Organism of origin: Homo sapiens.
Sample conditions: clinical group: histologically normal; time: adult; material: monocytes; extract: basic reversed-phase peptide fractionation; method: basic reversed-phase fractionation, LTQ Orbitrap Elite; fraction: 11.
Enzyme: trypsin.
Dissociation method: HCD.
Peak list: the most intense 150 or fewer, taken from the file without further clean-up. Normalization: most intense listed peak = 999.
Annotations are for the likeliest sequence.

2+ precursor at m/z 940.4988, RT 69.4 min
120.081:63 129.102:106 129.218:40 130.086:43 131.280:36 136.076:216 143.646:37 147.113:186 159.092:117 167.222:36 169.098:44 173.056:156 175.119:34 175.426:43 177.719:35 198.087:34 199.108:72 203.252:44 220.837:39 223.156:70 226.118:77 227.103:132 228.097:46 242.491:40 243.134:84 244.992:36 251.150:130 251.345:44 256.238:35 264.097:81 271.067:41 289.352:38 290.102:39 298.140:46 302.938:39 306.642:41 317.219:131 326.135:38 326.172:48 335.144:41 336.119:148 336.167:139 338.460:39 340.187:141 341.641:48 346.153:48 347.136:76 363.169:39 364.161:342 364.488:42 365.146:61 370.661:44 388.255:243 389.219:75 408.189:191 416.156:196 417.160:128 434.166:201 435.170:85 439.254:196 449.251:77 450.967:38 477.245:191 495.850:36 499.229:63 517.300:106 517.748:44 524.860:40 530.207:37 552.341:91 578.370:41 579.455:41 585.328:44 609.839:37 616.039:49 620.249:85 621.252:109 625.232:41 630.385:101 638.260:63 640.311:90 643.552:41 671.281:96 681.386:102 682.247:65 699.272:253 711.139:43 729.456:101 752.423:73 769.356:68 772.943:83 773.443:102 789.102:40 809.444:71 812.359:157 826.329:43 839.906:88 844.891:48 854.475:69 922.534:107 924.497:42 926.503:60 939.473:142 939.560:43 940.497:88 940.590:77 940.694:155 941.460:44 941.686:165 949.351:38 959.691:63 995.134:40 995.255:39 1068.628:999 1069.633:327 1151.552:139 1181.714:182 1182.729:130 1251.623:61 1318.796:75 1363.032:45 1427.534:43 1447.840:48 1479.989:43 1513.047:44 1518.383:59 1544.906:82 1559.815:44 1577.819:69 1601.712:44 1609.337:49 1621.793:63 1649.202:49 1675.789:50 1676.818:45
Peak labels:
mz,ion
129.10,y1-H2O
130.09,y1-NH3
136.08,imm. Y
147.11,y1
173.06,b1
317.22,y3
336.12,b2
340.19,int PLE
346.15,int PEH-H2O
364.16,int PEH
388.26,y4
439.25,int PLEV
477.25,int PEHL
517.30,y5
552.34,int PLEVL
630.39,y6
671.28,a5
681.39,int PLEVLE
699.27,b5
729.46,y7
772.94,y14++
773.44,y14++ 13C
812.36,b6
854.48,y15++
940.50,precursor++
1068.63,y10
1069.63,y10 13C
1151.55,b9
1181.71,y11
1318.80,y12
1447.84,y13
Candidates, best first:
#1 (carb)-EYPEHLPLEVLEAGIK - 99%
Formula: C86H134N20O27 | Calculated mass: 1878.9727 Da | Bond coverage: 12 of 15 | Protein: DIS3-like exonuclease 1 (DIS3L, Q8TF46) | Protein's organism: Homo sapiens | Measured neutral mass: 1878.983 Da | Stretches of unproven order: P7-E9, G14-I15